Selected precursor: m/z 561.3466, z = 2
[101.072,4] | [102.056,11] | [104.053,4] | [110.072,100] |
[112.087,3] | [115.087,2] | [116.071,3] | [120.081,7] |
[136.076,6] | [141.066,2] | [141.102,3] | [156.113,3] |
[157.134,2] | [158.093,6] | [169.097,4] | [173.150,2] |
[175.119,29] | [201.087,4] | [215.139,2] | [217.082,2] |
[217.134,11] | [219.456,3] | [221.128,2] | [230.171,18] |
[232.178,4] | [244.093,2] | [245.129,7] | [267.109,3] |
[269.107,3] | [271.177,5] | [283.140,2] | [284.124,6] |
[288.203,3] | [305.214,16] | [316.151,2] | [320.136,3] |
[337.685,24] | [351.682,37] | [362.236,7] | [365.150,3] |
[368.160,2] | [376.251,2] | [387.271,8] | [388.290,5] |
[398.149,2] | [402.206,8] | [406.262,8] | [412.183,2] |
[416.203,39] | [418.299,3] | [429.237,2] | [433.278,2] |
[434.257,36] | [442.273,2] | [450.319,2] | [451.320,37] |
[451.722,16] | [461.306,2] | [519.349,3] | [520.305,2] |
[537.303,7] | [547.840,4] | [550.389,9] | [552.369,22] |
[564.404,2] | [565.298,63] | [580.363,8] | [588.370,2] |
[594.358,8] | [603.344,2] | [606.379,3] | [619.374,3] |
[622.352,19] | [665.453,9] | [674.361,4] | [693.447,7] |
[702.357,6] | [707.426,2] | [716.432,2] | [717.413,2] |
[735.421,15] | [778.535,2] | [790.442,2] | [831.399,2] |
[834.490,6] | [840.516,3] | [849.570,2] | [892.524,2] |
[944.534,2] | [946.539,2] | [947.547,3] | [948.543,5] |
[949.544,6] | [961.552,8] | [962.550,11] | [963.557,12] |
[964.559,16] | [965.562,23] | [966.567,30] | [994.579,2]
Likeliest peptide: (tmtpro)-TISEVIR
Probability: 0.90
Chemical formula: C43[13C]7H89N11[15N]2O15 | Theoretical neutral mass: 1120.6777 Da | Neutral mass: 1120.679 Da | Residues whose order the peaks leave open: none
Peaks accounted for: y1 (175.119), y2 (288.203), y3 (387.271), y5 (603.344), y6 (716.432), b1 (406.262), b2 (519.349), b3 (606.379), b4 (735.421), b5 (834.490), y1-NH3 (158.093), y2-NH3 (271.177), b3-H2O (588.370), b4-H2O (717.413), a4 (707.426), imm(E) (102.056), imm(R-NH3) (112.087), intact tag (305.214)
Looks chimeric with: (tmtpro)-EMHEALLTK(tmtpro) [z=3] - y1 (451.320), y2 (552.369), b2 (565.298), y3 (665.453), b3 (702.357), y4 (778.535), b4 (831.399), y5 (849.570)

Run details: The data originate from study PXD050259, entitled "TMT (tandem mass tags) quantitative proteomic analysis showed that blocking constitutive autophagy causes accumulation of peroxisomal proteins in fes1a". Species of origin: Arabidopsis thaliana. The study asks how autophagy contributes to acquired thermotolerance in Arabidopsis lacking the HSP70 co-chaperone FES1a. atg7 and atg7 fes1a seedlings were heat-acclimated, exposed to lethal heat stress and allowed to recover for 24 h, with unstressed seedlings as controls, in three biological replicates. Proteomes were compared by TMT quantitative proteomics. Experimental condition: material: seedlings; medium: MS solid medium. The enzyme used for digestion was trypsin. The peptide ions were fragmented by HCD; the mass spectrometer was Q Exactive HF.